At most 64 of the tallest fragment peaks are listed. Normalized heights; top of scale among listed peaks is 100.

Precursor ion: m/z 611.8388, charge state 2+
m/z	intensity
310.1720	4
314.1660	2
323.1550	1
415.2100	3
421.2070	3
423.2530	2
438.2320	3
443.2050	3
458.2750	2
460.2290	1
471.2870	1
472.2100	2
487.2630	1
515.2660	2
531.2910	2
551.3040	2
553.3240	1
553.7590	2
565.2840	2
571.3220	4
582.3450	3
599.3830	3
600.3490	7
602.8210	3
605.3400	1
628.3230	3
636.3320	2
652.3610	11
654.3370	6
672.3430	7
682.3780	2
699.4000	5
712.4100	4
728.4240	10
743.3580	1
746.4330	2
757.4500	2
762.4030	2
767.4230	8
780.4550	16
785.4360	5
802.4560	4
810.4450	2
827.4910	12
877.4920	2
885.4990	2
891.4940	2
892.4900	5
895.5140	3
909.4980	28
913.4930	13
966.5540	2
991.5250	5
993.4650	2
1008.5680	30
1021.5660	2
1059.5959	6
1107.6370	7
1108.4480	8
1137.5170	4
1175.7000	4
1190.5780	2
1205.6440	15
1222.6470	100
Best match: DVVEKTIQKY
Assignment confidence: 0.99
Modified residues: none
Formula: C55H91N13O18
Error: +2.1 ppm
Bond coverage: 8 of 9
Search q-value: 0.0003
Protein match: Leukocyte antigen CD37 (CD37, P11049)
Residues: 121-130
Observed mass: 1221.663 Da
Order taken from the database: K9-Y10
Peak labels:
1222.6470	parent
1008.5680	y(8)
909.4980	y(7)
780.4550	y(6)
913.4930	b(8)
652.3610	y(5)
767.4230	b(7)-H2O
672.3430	b(6)
1107.6370	y(9)
654.3370	b(6)-H2O
991.5250	y(8)-NH3
785.4360	b(7)
892.4900	y(7)-NH3
310.1720	y(2)
438.2320	y(3)
443.2050	b(4)
602.8210	parent-H2O^2
421.2070	y(3)-NH3
415.2100	a(4)
891.4940	y(7)-H2O
314.1660	b(3)
885.4990	a(8)
551.3040	y(4)
757.4500	a(7)
471.2870	internal KTIQ

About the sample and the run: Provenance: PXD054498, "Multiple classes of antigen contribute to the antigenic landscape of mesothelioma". Taxonomy: Homo sapiens. Conditions of this sample: material: pleural effusion cells; clinical group: epithelioid malignant pleural mesothelioma; extract: HLA class I peptides (W6/32 immunoprecipitation). Digestion enzyme: none used. Analysis was carried out on Bruker Daltonics timsTOF series.